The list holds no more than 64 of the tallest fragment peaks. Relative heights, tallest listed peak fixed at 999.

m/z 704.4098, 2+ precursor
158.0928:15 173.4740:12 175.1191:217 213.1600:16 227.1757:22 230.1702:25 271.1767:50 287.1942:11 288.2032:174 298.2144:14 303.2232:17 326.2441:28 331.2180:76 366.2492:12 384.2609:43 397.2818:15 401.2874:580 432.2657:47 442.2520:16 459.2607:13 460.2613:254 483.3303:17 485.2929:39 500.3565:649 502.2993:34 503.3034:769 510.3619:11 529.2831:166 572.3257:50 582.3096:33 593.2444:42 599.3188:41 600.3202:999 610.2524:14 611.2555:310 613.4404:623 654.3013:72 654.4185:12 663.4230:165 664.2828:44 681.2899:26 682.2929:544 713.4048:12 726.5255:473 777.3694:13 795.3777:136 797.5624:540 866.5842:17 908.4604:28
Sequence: [+229.1629]-TEC[+47.9847]ALLVLLR
Probability correct: 0.90
Mass error: +3.2 ppm | Explained intensity: 68% | Residues the ladder does not order: none
Ion assignments: 158.0928 [y1-NH3]; 175.1191 [y1]; 213.1600 [internal-LV]; 227.1757 [internal-LL]; 230.1702 [tag ion]; 271.1767 [y2-NH3]; 288.2032 [y2]; 298.2144 [internal-ALL]; 303.2232 [a1]; 326.2441 [internal-LLV]; 331.2180 [b1]; 384.2609 [y3-NH3]; 397.2818 [internal-ALLV]; 401.2874 [y3]; 432.2657 [a2]; 442.2520 [b2-H2O]; 460.2613 [b2]; 483.3303 [y4-NH3]; 500.3565 [y4]; 593.2444 [b3-H2O]; 611.2555 [b3]; 613.4404 [y5]; 654.3013 [a4]; 664.2828 [b4-H2O]; 682.2929 [b4]; 726.5255 [y6]; 777.3694 [b5-H2O]; 795.3777 [b5]; 797.5624 [y7]; 908.4604 [b6]

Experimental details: The sample material stems from Chlamydomonas reinhardtii. Conditions of this sample: material: extracellular vesicles from culture medium. Proteins were digested with trypsin. Mass spectrometer Orbitrap Fusion, fragmentation HCD.